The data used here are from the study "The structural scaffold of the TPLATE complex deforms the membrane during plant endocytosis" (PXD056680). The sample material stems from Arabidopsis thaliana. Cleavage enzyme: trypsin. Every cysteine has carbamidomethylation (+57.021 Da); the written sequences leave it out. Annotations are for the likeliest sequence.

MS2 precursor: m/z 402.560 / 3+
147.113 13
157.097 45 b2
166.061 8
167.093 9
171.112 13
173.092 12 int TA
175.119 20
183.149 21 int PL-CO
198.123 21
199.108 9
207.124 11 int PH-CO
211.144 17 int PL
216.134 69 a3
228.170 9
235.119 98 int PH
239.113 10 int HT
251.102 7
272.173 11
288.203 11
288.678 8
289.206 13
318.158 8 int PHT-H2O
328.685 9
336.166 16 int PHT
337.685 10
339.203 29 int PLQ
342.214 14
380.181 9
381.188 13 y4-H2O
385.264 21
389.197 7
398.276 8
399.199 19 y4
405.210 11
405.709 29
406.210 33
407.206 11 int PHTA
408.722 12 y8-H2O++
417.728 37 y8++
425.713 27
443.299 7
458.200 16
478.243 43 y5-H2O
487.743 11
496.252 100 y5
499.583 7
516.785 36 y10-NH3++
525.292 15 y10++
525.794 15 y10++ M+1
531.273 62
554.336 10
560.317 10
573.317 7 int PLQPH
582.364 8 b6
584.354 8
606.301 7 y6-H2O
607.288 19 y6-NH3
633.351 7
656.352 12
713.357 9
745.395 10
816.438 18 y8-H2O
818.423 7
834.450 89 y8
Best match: GVSKPLQPHTAA 0.90
Modified residues: none | Chemical formula: C53H88N16O16 | Bond coverage: 5 of 11 | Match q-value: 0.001 | Peptide ends: one end was not made by the enzyme | Stretches of unproven order: G1-V2, S3-K4, P5-L6, H9-A12